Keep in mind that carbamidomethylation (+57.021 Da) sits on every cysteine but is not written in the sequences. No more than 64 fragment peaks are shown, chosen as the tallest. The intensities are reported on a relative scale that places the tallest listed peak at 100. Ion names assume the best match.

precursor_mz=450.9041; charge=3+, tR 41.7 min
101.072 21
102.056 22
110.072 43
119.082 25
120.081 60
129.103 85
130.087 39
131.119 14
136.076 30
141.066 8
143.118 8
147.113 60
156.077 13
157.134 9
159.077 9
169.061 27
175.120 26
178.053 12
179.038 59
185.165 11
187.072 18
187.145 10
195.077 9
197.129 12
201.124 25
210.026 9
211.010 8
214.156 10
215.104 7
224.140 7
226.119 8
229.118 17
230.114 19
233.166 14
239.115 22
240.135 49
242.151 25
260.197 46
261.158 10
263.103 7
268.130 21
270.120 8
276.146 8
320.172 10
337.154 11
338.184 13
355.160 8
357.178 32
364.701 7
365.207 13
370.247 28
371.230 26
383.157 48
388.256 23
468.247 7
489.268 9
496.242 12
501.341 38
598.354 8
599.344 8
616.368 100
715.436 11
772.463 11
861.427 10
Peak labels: y1-H2O 129.103; y1 147.113; immonium F 120.081; y1-NH3 130.087; immonium E 102.056; immonium Q 101.072; b2 230.114; y8-NH3^2+ 496.242; y7 861.427; y2 261.158; y4 489.268; y6-H2O^2+ 364.701
Likeliest peptide: TQLFDEKDLNK
Match confidence: 85%
Could also be: NKDTVFEEQIK [10%]
Different peptides fit this precursor.
PTMs: none | Elemental formula: C59H95N15O21 | Mass error: +5.7 ppm | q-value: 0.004 | Residues the ladder does not order: T1-Q2, L3-F4, D5-K7, D8-L9

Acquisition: Proteins were cut into peptides with trypsin. MS/MS on Q Exactive, fragmentation by HCD.